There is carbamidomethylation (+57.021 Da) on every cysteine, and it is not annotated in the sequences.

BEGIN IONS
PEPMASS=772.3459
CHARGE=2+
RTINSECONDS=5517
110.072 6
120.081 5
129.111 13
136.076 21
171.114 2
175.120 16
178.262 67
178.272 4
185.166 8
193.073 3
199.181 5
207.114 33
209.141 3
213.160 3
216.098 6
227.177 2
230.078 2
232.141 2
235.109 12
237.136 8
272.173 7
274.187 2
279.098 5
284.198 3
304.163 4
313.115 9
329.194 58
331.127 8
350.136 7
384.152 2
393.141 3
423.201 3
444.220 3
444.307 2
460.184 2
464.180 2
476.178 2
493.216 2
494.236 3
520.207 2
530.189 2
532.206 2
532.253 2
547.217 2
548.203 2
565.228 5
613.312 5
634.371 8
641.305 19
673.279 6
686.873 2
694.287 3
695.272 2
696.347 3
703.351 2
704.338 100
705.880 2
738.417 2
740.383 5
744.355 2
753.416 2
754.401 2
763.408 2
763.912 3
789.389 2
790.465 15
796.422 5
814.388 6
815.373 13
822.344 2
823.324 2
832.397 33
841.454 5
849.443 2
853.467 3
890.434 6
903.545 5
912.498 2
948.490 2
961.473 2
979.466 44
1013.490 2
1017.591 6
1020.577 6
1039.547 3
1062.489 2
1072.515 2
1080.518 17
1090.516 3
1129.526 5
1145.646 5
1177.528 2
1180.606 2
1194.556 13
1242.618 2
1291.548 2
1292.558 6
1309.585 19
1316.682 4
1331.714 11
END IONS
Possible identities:
1. AYDNTFQPYN(deam)GPR (99%)
Elemental formula: C69H94N18O23
Error: +2.2 ppm
Cleavages seen: 10 of 12
Taxon: Rhizobium etli
Neutral mass: 1542.677 Da
Order not fixed by the main ion series: A1-Y2, P8-Y9
Marked peaks: 120.08 F immonium; 136.08 Y immonium; 175.12 y1; 207.11 a2; 216.10 internal-NT; 230.08 internal-DN; 235.11 b2; 272.17 y2; 279.10 internal-YD; 313.12 internal-DNT-H2O; 329.19 y3; 331.13 internal-DNT; 350.14 b3; 393.14 internal-YDN; 444.22 y4; 464.18 b4; 532.25 y9-NH3^2; 547.22 b5-H2O; 548.20 b5-NH3; 565.23 b5; 694.29 b6-H2O; 695.27 b6-NH3; 704.34 y6; 815.37 y7-NH3; 822.34 b7-H2O; 823.32 b7-NH3; 832.40 y7; 979.47 y8; 1080.52 y9; 1177.53 y10-NH3; 1194.56 y10; 1292.56 y11-NH3; 1309.59 y11

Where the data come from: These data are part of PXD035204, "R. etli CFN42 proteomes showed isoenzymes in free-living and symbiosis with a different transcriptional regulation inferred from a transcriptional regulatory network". Organism(s): Rhizobium etli CFN 42. Sample conditions: strain: CFN42; material: bacteroids from root nodules; setting: symbiosis with Phaseolus vulgaris; time: 18 days post-inoculation. Protease: trypsin. Spectra were recorded on LTQ using HCD fragmentation.